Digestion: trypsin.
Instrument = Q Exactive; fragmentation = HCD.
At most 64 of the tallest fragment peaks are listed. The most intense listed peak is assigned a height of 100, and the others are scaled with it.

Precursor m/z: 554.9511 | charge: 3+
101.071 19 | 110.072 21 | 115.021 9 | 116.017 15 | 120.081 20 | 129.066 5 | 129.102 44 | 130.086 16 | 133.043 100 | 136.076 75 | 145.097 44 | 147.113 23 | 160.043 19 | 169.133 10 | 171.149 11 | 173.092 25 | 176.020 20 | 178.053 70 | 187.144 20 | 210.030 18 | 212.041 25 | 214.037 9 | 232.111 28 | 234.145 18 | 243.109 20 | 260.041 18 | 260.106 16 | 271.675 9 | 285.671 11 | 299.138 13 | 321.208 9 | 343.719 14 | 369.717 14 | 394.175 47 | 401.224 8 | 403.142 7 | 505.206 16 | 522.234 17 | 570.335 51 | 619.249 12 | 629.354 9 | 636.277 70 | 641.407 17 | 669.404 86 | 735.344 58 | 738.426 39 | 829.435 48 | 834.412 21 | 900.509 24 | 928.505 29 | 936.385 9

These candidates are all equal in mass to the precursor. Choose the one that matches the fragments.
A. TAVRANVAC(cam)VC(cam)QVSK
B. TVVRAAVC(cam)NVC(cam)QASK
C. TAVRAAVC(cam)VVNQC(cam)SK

Answer: C
Totals of matched b and y ions: 3 for A, 2 for B and 13 for C.

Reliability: 0.99
Interpreted peaks:
* 101.071 = immonium Q
* 129.102 = y1-H2O
* 130.086 = y1-NH3
* 133.043 = immonium C(cam)
* 145.097 = a2
* 147.113 = y1
* 173.092 = b2
* 232.111 = internal VC(cam)-CO
* 234.145 = y2
* 243.109 = internal NQ
* 260.106 = internal VC(cam)
* 285.671 = b6++
* 394.175 = y3
* 403.142 = internal NQC(cam)
* 505.206 = y4-NH3
* 522.234 = y4
* 570.335 = b6
* 619.249 = y5-NH3
* 636.277 = y5
* 641.407 = a7
* 669.404 = b7
* 735.344 = y6
* 829.435 = b8
* 834.412 = y7
* 900.509 = a9
* 928.505 = b9